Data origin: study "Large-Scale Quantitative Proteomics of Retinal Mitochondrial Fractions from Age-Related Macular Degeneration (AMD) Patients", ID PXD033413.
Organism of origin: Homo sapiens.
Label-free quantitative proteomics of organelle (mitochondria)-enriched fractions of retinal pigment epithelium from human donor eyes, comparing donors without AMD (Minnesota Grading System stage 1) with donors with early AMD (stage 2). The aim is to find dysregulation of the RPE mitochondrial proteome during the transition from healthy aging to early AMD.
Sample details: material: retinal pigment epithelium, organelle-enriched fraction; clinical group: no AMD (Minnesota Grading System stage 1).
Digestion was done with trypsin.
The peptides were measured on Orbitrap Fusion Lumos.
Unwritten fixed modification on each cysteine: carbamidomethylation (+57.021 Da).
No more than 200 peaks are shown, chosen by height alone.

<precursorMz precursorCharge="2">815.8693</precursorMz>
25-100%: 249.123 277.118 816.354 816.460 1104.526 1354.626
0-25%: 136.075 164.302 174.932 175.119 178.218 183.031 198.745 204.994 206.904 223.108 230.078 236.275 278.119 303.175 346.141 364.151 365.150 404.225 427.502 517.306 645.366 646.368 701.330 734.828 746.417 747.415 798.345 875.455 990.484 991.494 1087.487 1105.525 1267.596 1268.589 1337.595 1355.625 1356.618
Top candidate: FESYNDETQLTQR
Estimated probability: 0.99
Molecular formula: C69H103N19O27
Theoretical neutral mass: 1629.7271 Da
Explained intensity: 62%
Cleavages seen: 11 of 12
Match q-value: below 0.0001
Taxon: Homo sapiens
Observed mass: 1629.724 Da
Order not shown by the fragments: F1-E2
Interpreted peaks: 136.075 = immonium Y, 175.119 = y1, 230.078 = int ND, 249.123 = a2, 277.118 = b2, 278.119 = b2 M+1, 303.175 = y2, 346.141 = b3-H2O, 364.151 = b3, 404.225 = y3, 517.306 = y4, 645.366 = y5, 646.368 = y5 M+1, 746.417 = y6, 747.415 = y6 M+1, 875.455 = y7, 990.484 = y8, 991.494 = y8 M+1, 1087.487 = y9-NH3, 1104.526 = y9, 1105.525 = y9 M+1, 1267.596 = y10, 1268.589 = y10 M+1, 1337.595 = y11-NH3, 1354.626 = y11, 1355.625 = y11 M+1, 1356.618 = y11 M+2